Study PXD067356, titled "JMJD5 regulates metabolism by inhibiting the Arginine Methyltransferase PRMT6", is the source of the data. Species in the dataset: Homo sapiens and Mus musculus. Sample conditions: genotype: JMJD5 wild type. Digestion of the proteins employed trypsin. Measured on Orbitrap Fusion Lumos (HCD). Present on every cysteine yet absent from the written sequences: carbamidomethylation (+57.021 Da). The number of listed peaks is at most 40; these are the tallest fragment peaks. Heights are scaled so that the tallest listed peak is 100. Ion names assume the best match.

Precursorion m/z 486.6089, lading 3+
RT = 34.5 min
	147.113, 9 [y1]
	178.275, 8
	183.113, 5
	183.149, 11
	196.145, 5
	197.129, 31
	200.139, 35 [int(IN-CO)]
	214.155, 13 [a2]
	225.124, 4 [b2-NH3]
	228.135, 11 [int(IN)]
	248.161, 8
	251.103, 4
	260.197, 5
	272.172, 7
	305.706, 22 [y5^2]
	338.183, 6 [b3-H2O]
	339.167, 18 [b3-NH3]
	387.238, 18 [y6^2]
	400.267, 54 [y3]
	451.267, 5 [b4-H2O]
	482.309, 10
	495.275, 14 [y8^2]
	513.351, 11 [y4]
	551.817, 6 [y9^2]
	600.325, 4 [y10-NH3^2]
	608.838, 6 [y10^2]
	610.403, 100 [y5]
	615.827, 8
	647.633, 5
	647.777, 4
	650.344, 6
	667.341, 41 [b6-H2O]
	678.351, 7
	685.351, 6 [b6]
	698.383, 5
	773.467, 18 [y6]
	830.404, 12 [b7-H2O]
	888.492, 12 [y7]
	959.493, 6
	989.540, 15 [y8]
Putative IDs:
#1 QINLTDYPIPRK (99%)
PTMs: none
Formula: C66H108N18O19
Error: +0.7 ppm
Explained intensity: 76%
Bonds covered: 9 of 11
Protein: Transcription factor 20 (TCF20, Q9UGU0)
Stretches of unproven order: Q1-I2, P10-R11